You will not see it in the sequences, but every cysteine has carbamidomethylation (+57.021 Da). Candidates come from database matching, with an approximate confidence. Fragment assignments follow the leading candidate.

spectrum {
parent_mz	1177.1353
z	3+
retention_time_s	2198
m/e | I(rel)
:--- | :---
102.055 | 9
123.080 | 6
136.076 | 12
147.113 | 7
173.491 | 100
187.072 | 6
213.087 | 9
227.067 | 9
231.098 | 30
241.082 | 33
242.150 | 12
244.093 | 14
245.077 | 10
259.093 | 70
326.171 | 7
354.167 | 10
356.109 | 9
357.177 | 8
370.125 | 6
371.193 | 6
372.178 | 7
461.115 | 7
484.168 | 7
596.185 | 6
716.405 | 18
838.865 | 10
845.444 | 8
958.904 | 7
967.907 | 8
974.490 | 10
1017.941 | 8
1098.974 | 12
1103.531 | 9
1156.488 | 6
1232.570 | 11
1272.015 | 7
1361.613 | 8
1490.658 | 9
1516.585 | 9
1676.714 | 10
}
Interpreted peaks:
| m/z | ion |
|---|---|
| 147.113 | y1 +K |
| 716.405 | y7 |
| 845.444 | y8 +E |
| 974.490 | y9 +E |
| 1103.531 | y10 +E |
| 1232.570 | y11 +E |
| 1361.613 | y12 +E |
| 1490.658 | y13 +E |
| 967.907 | y17^2 |
| 371.193 | b3 +EIQ |
| 958.904 | y17-H2O^2 |
| 354.167 | b3-NH3 |
| 102.055 | a1 |
| 244.093 | internal EGG |
| 357.177 | internal IQD |
| 461.115 | internal DDDD |
| 136.076 | Y immonium |
Top hit: EIQDEEDDDDYVEEGEEEEEEEEGGLRGEK
Estimated confidence: 90%
PTMs: none | Monoisotopic mass: 3528.3820 Da | Mass error: +0.6 ppm | Matched intensity: 29% | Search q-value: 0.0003 | Source protein: Acidic leucine-rich nuclear phosphoprotein 32 family member E (ANP32E, Q9BTT0) | Position in protein: 225-254 | Protein's organism: Homo sapiens | Precursor neutral mass: 3528.384 Da

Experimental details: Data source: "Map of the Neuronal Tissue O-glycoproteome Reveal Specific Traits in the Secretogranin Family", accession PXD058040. Material from Homo sapiens was analysed. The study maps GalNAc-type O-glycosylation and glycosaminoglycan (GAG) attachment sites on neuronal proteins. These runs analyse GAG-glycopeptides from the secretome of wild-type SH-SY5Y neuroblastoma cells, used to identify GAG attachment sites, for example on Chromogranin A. The sample: strain: SH-SY5Y; material: conditioned culture medium (secretome); genotype: wild type; medium: serum-free RPMI. Digestion of the proteins employed trypsin. Spectra were acquired by HCD fragmentation; the instrument was Orbitrap Fusion.